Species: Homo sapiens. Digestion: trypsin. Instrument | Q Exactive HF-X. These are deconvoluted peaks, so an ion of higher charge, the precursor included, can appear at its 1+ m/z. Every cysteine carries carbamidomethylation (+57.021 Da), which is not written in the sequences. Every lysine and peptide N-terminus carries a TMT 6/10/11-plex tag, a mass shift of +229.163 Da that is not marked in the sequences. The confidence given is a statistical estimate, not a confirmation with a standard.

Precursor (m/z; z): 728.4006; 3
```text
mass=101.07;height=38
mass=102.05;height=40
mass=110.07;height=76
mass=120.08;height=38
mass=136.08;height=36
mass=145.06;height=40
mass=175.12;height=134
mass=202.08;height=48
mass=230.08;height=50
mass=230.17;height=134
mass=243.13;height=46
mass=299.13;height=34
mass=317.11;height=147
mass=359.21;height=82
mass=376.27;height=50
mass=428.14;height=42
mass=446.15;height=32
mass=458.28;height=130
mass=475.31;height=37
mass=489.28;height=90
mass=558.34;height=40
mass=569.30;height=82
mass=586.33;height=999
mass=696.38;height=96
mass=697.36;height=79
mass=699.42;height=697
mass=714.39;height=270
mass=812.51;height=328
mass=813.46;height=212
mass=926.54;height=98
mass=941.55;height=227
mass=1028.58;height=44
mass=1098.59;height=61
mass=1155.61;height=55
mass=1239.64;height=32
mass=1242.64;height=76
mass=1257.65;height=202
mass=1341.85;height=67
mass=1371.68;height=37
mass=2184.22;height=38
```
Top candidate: EKM[Oxidation]EYSAQLQAALAR (90%)
Precursor mass error: -1.0 ppm
Explained intensity: 19%
Bond coverage: 4 of 14
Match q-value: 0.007
Protein's organism: Homo sapiens
Order not shown by the fragments: K2-Y5, A7-A14
Marked peaks:
101.07,Q immonium
102.05,E immonium
136.08,Y immonium
175.12,y1
230.17,intact tag
359.21,b1
569.30,b5-H2O^2+
941.55,y9
1028.58,y10
1155.61,b5
1242.64,b6